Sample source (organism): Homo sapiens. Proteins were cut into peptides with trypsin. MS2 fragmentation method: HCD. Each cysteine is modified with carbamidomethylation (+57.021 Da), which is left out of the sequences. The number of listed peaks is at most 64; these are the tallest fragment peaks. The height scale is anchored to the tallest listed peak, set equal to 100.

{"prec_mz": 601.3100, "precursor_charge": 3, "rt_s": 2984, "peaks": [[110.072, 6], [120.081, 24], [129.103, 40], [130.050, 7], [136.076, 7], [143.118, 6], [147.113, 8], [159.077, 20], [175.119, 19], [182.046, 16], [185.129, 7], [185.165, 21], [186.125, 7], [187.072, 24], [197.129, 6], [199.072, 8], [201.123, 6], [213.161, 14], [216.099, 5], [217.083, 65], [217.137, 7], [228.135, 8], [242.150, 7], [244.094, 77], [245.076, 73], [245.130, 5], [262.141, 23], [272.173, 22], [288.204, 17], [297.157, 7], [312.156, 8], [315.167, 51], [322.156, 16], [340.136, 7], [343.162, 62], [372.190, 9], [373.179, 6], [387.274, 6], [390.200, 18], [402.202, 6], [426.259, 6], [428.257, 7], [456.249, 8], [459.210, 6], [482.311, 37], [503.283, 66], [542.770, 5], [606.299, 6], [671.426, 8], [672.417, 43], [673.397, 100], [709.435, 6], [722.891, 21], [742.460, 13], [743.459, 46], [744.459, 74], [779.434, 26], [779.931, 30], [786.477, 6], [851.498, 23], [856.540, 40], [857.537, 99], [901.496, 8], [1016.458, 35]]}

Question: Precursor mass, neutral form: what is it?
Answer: 1800.908 Da [(m/z − 1.00728) × 3].

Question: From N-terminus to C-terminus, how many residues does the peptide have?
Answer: The peptide is 16 residues long.

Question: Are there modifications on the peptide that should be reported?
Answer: No, there is none to report.

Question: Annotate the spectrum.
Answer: y_1 +K (147.113); y_2 +D (262.141); y_3 +Q (390.200); y_4 +L (503.283); y_6 +AV (673.397); y_7 +L (786.477); y_8 +D (901.496); y_13(2+) (722.891); y_14(2+) +L (779.434); b_2 +DE (245.076); b_9 (1016.458); y_1-H2O (129.103); y_3-H2O (372.190); a_2 (217.083); VLQD internal (456.249); y_14(2+) 13C (779.931)

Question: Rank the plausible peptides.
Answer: DELSQAEKDLAVLQDK (secure, 99%)